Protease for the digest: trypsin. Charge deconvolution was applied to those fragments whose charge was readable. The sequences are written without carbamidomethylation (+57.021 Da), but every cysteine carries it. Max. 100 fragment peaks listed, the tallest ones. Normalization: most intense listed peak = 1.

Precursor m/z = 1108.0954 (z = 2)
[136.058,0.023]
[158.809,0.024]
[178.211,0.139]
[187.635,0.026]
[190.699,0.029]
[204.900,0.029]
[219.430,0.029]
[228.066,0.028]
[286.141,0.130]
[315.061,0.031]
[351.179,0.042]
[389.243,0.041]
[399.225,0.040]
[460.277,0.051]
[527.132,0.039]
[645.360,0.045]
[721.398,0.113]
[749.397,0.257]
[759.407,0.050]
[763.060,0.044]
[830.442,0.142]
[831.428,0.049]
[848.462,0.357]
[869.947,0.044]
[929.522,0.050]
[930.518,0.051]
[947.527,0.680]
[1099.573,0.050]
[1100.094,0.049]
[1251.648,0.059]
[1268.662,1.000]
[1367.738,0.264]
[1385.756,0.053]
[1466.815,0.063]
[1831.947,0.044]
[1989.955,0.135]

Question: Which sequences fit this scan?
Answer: DLGIVNHVVPQNVANNAALEK
Conf.: 99%

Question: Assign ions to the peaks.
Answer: 286.141 -> b3; 351.179 -> VNH internal; 389.243 -> y3; 399.225 -> b4; 460.277 -> y4; 645.360 -> y6; 721.398 -> a7; 749.397 -> b7; 759.407 -> y7; 830.442 -> y8; 831.428 -> b8-17; 848.462 -> b8; 869.947 -> b17-17(2+); 929.522 -> y9; 930.518 -> b9-17; 947.527 -> b9; 1099.573 -> parent-17(2+); 1251.648 -> y12-17; 1268.662 -> y12; 1367.738 -> y13; 1385.756 -> b13; 1466.815 -> y14

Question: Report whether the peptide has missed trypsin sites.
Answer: No missed cleavages.

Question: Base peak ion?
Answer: Peak at m/z 1268.662, assigned y12: the last 12 residues (PQNVANNAALEK), charge 1+.